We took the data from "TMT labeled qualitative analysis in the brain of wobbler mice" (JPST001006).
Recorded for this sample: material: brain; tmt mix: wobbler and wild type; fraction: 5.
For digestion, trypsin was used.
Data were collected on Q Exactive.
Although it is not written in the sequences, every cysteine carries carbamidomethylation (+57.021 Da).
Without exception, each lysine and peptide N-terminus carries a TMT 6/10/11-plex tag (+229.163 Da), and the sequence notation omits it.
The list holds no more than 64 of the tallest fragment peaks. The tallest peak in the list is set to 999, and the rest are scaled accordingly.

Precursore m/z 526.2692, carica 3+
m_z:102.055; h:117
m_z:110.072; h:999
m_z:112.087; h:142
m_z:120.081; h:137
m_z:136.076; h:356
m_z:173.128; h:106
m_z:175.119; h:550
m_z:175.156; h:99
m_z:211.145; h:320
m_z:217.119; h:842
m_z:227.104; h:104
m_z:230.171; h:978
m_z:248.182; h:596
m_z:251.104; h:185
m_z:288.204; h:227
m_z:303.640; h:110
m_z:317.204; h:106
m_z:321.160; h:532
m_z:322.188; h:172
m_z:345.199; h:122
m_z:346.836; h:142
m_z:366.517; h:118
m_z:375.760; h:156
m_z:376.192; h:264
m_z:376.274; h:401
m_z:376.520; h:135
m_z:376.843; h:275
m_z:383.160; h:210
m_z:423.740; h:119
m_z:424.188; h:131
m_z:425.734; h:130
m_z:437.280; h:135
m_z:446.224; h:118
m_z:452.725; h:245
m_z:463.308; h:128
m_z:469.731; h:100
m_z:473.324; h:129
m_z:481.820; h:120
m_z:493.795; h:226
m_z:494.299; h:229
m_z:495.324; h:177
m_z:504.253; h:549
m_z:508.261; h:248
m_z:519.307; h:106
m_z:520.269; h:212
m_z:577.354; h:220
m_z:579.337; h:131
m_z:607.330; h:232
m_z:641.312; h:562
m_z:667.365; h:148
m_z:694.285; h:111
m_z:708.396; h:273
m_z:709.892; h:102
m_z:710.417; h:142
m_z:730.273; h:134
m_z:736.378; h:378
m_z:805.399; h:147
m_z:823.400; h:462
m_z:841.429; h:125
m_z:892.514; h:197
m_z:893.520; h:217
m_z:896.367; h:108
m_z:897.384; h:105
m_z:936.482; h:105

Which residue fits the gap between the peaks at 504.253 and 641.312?
The interval measures 137.059 and matches histidine (H), residue mass 137.059.

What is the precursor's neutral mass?
Result 1575.786 Da; calc: (m/z − 1.00728) × 3.

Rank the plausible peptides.
DYVESLHQNSR
Chance of being right: 0.99

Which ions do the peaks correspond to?
y_1+: 175.119
y_3+: 376.192
y_4+: 504.253
y_5+: 641.312
y_5++: 321.160
y_7+: 841.429
b_1+: 345.199
b_2+: 508.261
b_3+: 607.330
b_4+: 736.378
b_5+: 823.400
b_6+: 936.482
b_5-H2O+: 805.399
a_1+: 317.204
a_3+: 579.337
p-H2O+++: 520.269
imm E: 102.055
imm H: 110.072
imm R-NH3: 112.087
imm Y: 136.076
cleaved tag: 230.171

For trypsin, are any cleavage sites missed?
None were missed.